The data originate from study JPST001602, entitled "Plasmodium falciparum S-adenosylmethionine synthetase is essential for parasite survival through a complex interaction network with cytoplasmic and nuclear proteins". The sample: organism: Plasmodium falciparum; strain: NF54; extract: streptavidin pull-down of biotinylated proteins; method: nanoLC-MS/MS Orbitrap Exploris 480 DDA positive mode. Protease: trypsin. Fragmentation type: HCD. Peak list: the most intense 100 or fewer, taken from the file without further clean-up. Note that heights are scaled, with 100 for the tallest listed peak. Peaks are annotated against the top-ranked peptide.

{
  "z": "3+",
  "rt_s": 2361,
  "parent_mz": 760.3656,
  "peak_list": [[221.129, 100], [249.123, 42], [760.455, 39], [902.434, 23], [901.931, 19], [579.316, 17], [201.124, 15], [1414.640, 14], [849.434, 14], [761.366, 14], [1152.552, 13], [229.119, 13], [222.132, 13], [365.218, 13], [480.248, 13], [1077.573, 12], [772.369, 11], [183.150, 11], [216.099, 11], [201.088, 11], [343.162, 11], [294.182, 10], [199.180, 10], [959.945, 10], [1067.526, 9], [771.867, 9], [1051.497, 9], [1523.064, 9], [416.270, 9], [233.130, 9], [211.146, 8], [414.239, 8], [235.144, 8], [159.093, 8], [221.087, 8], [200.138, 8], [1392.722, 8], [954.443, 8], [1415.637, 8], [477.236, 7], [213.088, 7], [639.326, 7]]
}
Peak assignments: 294.182 [y2] | 365.218 [y3] | 480.248 [y4] | 579.316 [y5] | 1051.497 [y9] | 1152.552 [y10] | 1414.640 [y12] | 771.867 [y13(2+)] | 901.931 [y15(2+)] | 249.123 [b2] | 477.236 [b4] | 221.129 [a2] | 201.124 [int. ID-CO] | 213.088 [int. DP] | 229.119 [int. ID] | 222.132 [a2 iso1] | 772.369 [y13(2+) iso1] | 902.434 [y15(2+) iso1] | 1415.637 [y12 iso1]
Assignment: TFIDPYKDFTDDEIVDAFK (confidence 0.99)
Modifications: none
Molecular formula: C106H151N21O35
Monoisotopic mass: 2278.0681 Da
Matched intensity: 59%
Stretches of unproven order: T1-F2, I3-D4, P5-Y6, D8-F9, D11-I14, F18-K19